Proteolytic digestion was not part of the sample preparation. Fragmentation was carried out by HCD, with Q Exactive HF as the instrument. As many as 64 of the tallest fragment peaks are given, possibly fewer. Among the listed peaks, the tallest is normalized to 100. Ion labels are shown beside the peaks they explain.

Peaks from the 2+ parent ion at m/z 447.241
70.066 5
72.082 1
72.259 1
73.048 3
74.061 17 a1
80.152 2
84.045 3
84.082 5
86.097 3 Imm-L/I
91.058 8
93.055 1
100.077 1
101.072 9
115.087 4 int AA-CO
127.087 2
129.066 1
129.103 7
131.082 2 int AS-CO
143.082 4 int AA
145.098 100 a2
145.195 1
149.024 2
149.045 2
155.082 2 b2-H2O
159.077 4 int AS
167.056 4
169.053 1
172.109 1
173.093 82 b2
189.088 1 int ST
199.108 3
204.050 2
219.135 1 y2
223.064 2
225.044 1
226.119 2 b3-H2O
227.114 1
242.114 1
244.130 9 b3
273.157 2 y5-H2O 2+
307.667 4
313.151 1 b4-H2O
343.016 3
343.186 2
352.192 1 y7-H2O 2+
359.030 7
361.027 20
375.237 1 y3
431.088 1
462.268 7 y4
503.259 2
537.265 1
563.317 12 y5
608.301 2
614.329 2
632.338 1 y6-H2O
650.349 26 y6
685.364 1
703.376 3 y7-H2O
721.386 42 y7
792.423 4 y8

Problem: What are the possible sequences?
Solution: {"TAASTSRSL": "very high, 99%"}